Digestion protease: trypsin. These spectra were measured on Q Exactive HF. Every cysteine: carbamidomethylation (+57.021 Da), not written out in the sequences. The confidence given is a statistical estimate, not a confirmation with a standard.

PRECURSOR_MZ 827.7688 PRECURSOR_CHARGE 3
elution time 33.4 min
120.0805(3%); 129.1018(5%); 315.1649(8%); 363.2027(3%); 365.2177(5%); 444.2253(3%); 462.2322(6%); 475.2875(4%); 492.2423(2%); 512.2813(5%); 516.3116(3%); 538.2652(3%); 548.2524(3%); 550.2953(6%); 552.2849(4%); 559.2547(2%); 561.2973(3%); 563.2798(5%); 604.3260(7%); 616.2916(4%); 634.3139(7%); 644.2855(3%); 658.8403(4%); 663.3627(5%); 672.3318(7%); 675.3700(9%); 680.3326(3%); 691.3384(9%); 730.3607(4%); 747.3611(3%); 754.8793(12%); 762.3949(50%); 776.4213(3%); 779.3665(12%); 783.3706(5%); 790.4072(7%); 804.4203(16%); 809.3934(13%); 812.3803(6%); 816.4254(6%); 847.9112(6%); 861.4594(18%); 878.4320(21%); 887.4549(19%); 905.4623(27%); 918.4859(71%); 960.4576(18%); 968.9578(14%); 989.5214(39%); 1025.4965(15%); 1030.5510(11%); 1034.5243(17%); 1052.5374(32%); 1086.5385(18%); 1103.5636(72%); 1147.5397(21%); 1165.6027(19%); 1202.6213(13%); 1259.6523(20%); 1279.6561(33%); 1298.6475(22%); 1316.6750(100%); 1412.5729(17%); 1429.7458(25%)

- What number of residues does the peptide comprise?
  Residue count: 25.

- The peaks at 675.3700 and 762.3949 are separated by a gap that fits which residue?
  That is a gap of 87.0249, so it matches serine (S) (residue mass 87.0320).

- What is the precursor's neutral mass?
  The m/z less the proton mass (1.00728), all multiplied by 3, is 2480.285 Da.

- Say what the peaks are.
  475.29 (y4); 604.33 (y5 +E); 675.37 (y6 +A); 762.39 (y7 +S); 861.46 (y8 +V); 918.49 (y9 +G); 989.52 (y10 +A); 1103.56 (y11 +N); 552.28 (y11^2); 1202.62 (y12 +V); 1259.65 (y13 +G); 1316.68 (y14 +G); 658.84 (y14^2); 1429.75 (y15 +I); 363.20 (b3 +SKF); 492.24 (b4 +E); 563.28 (b5 +A); 634.31 (b6 +A); 691.34 (b7 +G); 804.42 (b8 +I); 905.46 (b9 +T); 1052.54 (b10 +F); 1279.66 (b13 +IGG); 129.10 (y1-H2O); 1086.54 (y11-NH3); 1298.65 (y14-H2O); 887.45 (b9-H2O); 1034.52 (b10-H2O); 776.42 (a8); 315.16 (int(AGVS)); 120.08 (F immonium)

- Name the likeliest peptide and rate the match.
  SKFEAAGITFIGGVNAGVSAEEAKK [99%]

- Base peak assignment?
  Ion y14 is the peak at m/z 1316.6750: the last 14 residues (GGVNAGVSAEEAKK), charge 1+.